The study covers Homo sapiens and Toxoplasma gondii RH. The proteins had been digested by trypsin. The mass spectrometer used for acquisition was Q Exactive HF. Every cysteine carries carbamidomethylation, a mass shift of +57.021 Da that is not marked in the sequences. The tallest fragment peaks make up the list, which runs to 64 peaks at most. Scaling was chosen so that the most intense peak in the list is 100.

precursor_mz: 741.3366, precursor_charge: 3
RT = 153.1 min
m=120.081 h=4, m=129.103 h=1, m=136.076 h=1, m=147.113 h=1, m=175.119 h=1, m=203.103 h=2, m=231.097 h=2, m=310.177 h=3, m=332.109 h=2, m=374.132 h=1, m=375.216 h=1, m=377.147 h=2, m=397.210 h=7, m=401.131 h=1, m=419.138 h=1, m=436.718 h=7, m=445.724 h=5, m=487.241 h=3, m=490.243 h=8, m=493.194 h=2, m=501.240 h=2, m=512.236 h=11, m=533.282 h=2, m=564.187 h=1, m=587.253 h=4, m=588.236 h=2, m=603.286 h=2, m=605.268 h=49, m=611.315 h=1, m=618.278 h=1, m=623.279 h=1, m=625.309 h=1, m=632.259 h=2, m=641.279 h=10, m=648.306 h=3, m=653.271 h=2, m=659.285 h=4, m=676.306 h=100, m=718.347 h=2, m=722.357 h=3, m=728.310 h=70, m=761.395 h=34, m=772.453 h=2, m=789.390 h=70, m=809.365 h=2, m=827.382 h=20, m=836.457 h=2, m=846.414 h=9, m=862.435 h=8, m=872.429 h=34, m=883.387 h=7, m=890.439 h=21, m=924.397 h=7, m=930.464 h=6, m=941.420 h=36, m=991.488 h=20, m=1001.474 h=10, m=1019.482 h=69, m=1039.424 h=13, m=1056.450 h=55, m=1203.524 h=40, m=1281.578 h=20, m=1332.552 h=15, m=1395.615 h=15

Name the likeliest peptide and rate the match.
RAFDDAITEFDNVSEDSYK 99%

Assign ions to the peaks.
immonium F	120.081
y(1)-H2O	129.103
immonium Y	136.076
y(1)	147.113
internal TE-CO	203.103
internal TE	231.097
y(2)	310.177
internal SED	332.109
b(3)	375.216
internal FDN	377.147
y(3)	397.210
b(8)-H2O 2+	436.718
b(8) 2+	445.724
b(4)	490.243
internal TEFD	493.194
b(9)-H2O 2+	501.240
y(4)	512.236
b(5)-H2O	587.253
b(5)	605.268
y(5)	641.279
b(6)-NH3	659.285
b(6)	676.306
y(6)	728.310
a(7)	761.395
b(7)	789.390
y(14) 2+	809.365
y(7)	827.382
b(8)-H2O	872.429
b(8)	890.439
y(16) 2+	924.397
y(8)	941.420
a(9)	991.488
b(9)-H2O	1001.474
b(9)	1019.482
y(9)-NH3	1039.424
y(9)	1056.450
y(10)	1203.524
b(11)	1281.578
y(11)	1332.552
b(12)	1395.615

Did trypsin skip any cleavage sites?
1: after R1.

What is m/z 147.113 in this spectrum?
It is y(1) at m/z 147.113: the last residue (K), charge 1+.